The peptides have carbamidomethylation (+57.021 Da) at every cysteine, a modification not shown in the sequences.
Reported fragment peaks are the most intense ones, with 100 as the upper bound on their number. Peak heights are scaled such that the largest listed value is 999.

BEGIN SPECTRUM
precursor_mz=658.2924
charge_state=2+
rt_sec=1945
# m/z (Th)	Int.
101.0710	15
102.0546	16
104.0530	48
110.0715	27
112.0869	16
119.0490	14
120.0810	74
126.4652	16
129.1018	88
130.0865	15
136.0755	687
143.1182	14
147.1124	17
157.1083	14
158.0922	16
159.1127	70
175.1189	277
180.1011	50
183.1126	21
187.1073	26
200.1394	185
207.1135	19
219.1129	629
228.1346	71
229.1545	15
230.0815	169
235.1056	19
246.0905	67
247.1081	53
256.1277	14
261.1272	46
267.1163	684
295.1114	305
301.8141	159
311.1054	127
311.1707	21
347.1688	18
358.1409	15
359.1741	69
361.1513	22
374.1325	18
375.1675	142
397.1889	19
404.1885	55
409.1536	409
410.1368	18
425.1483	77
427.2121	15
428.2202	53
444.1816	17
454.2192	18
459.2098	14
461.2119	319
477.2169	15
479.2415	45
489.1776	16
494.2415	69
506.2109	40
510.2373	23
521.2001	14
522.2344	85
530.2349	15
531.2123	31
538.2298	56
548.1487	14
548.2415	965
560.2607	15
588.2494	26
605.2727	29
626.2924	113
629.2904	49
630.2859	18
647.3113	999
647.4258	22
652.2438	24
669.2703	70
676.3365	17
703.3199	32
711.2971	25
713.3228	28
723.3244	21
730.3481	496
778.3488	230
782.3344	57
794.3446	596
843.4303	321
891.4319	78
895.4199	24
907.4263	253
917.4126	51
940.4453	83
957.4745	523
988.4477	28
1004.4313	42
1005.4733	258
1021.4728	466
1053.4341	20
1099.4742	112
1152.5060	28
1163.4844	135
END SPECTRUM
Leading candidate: YMNLM[Oxidation]VSGGGDR
Confidence in the match: 0.99
Modifications: oxidation on M5
Error: +0.4 ppm
Cleavages seen: 10 of 11
Protein: DUF7909 domain-containing protein (SMACR_04685, A0A8S8ZVD0)
Protein positions: 48-59
Species: Sordaria macrospora
Order taken from the database: G10-D11
Assignments: 104.0530: imm M; 112.0869: imm R-NH3; 136.0755: imm Y; 157.1083: y1-H2O; 158.0922: y1-NH3; 159.1127: internal-VS-CO; 175.1189: y1; 187.1073: internal-VS; 200.1394: internal-NL-CO; 228.1346: internal-NL; 246.0905: internal-MN; 261.1272: internal-LM[Oxidation]; 267.1163: a2; 295.1114: b2; 347.1688: y3; 359.1741: internal-MNL; 375.1675: internal-NLM[Oxidation]; 404.1885: y4; 409.1536: b3; 444.1816: y5-NH3; 454.2192: y9^2; 461.2119: y5; 494.2415: a4; 506.2109: internal-MNLM[Oxidation]; 522.2344: b4; 530.2349: y6-H2O; 531.2123: y6-NH3; 548.2415: y6; 605.2727: b5-CH4SO; 626.2924: parent-CH4SO^2; 630.2859: y7-NH3; 647.3113: y7; 652.2438: b5-NH3; 669.2703: b5; 730.3481: y8-CH4SO; 794.3446: y8; 843.4303: y9-CH4SO; 907.4263: y9; 957.4745: y10-CH4SO; 1021.4728: y10; 1152.5060: y11

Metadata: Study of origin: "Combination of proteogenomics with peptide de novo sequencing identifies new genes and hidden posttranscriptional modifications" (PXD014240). The sample is from Sordaria macrospora. Recorded for this sample: strain: R19027 (wild type); genotype: wild type; genome: PRJNA391581; material: mycelium; time: 7 days; medium: BMM liquid medium; method: trypsin digestion, pH 8. Proteolytic enzyme: trypsin.